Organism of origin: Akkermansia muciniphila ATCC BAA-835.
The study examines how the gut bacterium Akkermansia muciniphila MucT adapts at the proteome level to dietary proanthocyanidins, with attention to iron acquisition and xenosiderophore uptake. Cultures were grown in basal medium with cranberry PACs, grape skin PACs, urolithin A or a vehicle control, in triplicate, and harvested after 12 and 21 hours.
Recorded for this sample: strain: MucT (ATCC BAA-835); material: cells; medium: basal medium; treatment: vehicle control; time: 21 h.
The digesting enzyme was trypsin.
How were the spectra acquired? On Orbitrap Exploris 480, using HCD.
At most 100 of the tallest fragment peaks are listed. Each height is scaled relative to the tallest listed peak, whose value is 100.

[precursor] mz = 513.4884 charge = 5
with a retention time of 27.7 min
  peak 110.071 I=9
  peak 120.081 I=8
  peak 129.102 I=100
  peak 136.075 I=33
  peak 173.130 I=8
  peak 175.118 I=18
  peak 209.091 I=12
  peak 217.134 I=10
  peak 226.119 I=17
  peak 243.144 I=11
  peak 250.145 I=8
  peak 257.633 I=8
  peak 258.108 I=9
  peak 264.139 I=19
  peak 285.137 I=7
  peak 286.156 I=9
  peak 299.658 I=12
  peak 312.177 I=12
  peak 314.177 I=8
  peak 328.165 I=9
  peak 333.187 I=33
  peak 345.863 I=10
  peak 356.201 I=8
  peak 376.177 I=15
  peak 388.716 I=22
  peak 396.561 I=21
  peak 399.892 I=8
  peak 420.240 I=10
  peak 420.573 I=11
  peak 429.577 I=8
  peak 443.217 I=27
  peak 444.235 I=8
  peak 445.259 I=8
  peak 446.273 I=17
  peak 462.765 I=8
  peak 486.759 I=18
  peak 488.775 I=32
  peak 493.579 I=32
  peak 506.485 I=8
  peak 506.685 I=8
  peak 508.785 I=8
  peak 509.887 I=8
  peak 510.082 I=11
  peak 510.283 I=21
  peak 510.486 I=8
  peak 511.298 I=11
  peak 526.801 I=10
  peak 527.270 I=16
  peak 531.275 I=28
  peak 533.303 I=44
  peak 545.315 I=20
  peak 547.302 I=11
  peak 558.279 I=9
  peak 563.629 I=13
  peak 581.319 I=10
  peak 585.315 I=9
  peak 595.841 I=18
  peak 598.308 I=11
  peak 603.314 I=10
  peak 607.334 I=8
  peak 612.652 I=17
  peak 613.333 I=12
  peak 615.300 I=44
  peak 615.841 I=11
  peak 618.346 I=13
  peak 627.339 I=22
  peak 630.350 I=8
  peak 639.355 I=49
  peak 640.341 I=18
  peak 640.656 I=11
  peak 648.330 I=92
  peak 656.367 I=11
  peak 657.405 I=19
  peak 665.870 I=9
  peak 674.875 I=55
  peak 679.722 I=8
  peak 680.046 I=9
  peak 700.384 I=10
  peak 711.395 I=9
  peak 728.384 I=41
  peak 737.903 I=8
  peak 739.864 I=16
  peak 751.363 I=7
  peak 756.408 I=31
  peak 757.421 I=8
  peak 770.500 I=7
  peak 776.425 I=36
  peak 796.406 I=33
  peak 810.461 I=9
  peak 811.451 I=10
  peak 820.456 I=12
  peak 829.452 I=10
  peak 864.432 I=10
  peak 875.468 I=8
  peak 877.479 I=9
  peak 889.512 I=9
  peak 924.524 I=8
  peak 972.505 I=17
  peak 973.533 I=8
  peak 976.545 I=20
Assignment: NKFHALVNKYASTLSIKDSLSAR (very strong)
Modified residues: none
Calculated monoisotopic mass: 2562.3918 Da
Mass error: +5.4 ppm
Bond coverage: 19 of 22
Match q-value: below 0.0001
Protein's organism: Akkermansia muciniphila
Observed mass: 2562.406 Da
Ions assigned:
175.118 → y1
333.187 → y3
446.273 → y4
533.303 → y5
648.330 → y6
776.425 → y7
388.716 → y7++
889.512 → y8
445.259 → y8++
976.545 → y9
488.775 → y9++
545.315 → y10++
595.841 → y11++
639.355 → y12++
674.875 → y13++
756.408 → y14++
820.456 → y15++
547.302 → y15+++
877.479 → y16++
585.315 → y16+++
618.346 → y17+++
679.722 → y19+++
243.144 → b2
527.270 → b4
264.139 → b4++
598.308 → b5
299.658 → b5++
711.395 → b6
356.201 → b6++
810.461 → b7
462.765 → b8++
526.801 → b9++
429.577 → b11+++
737.903 → b13++
630.350 → y12-H2O++
665.870 → y13-H2O++
811.451 → y15-H2O++
226.119 → b2-NH3
829.452 → b15-NH3++
509.887 → precursor-H2O^5
510.082 → precursor-NH3^5
285.137 → int(FH)
110.071 → imm H
120.081 → imm F
136.075 → imm Y
510.283 → precursor-NH3^5 isotope
510.486 → precursor-NH3^5 2nd isotope
Likely interfering peptide: RWTGGGIVDHRQDIPFTLAMHR, charge 5, m/z 513.47; its peaks: y2 312.177, y3 443.217, b3 444.235, b5 558.279, b6 615.300, y5 627.339, b7 728.384, y8 972.505